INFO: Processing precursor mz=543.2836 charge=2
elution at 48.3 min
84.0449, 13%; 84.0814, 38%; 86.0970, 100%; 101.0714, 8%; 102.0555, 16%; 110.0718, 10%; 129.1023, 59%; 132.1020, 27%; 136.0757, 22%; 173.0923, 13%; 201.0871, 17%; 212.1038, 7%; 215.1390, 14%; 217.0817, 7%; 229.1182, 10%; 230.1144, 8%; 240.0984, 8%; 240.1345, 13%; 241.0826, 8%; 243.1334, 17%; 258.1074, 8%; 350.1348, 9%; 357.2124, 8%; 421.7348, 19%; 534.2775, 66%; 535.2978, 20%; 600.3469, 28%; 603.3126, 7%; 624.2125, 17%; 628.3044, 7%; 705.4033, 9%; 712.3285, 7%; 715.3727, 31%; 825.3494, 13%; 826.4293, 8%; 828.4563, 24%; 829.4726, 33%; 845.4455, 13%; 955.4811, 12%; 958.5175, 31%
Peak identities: 132.1020 y1, 357.2124 y3, 600.3469 y5, 715.3727 y6, 828.4563 y7, 258.1074 b2, 243.1334 y2-17, 240.0984 b2-18, 241.0826 b2-17, 712.3285 b6-17, 101.0714 a1, 230.1144 a2, 534.2775 precursor-18^2, 229.1182 internal-LD, 84.0449 immonium E-18, 86.0970 immonium L/I, 102.0555 immonium E
Rank 1: QELDSRPQL [0.99]
Mods: none; Molecular formula: C45H76N14O17; Share of listed intensity explained: 49%; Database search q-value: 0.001; Protein: Isochorismatase domain-containing protein 2 (ISOC2, Q96AB3); Position in protein: 93-101; Residues the ladder does not order: Q1-E2, S5-R6, P7-Q8

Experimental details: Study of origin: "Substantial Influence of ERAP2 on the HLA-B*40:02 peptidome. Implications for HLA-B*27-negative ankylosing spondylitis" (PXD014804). Organism of origin: Homo sapiens. Sample conditions: strain: HMy2.C1R transfected with HLA-B*40:02; material: B lymphoblastoid cells; extract: HLA class I-bound peptides (W6/32 immunoaffinity, acid elution). Peptides analyzed as is, no protease digest. MS2 spectra: HCD, acquired on Q Exactive.